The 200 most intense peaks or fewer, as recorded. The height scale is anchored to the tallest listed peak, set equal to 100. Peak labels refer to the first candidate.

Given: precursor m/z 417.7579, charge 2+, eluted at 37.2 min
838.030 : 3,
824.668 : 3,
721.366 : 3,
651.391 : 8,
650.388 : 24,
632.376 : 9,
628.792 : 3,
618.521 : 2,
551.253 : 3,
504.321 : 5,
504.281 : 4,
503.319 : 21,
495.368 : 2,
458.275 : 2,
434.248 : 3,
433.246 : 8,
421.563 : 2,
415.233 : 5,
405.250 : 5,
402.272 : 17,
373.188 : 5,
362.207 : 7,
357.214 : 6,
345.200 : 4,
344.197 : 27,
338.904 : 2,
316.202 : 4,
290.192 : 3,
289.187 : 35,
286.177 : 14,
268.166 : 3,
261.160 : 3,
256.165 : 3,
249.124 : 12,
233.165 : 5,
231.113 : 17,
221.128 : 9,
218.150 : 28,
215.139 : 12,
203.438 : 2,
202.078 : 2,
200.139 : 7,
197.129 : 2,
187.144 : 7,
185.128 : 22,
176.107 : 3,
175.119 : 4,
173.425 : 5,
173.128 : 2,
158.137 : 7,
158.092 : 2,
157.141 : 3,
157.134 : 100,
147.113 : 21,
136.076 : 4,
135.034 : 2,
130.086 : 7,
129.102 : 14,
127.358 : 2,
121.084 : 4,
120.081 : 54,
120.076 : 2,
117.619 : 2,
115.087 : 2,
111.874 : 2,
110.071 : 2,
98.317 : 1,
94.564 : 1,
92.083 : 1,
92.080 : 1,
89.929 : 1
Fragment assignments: [(147.11, "y1"), (218.15, "y2"), (289.19, "y3"), (402.27, "y4"), (503.32, "y5"), (650.39, "y6"), (185.13, "b2"), (433.25, "b4"), (129.10, "y1-H2O"), (130.09, "y1-NH3"), (200.14, "y2-H2O"), (632.38, "y6-H2O"), (415.23, "b4-H2O"), (157.13, "a2"), (405.25, "a4"), (187.14, "TL-CO internal"), (197.13, "TL-H2O internal"), (215.14, "TL internal"), (221.13, "FT-CO internal"), (231.11, "FT-H2O internal"), (233.17, "LF-CO internal"), (249.12, "FT internal"), (256.17, "LAA internal"), (261.16, "LF internal"), (268.17, "TLA-H2O internal"), (286.18, "TLA internal"), (344.20, "LFT-H2O internal"), (357.21, "TLAA internal"), (362.21, "LFT internal"), (120.08, "immonium F"), (121.08, "immonium F isotope"), (158.14, "a2 isotope"), (290.19, "y3 isotope"), (345.20, "LFT-H2O internal isotope"), (434.25, "b4 isotope"), (504.32, "y5 isotope"), (651.39, "y6 isotope")]
Peptide candidates:
  ALFTLAAK 0.99
Modifications: none; Chemical formula: C40H67N9O10; Calculated mass: 833.5011 Da; Explained intensity: 86%; Observed mass: 833.501 Da

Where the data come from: The peptides come from proteins digested with trypsin. Setup: Orbitrap Fusion, HCD.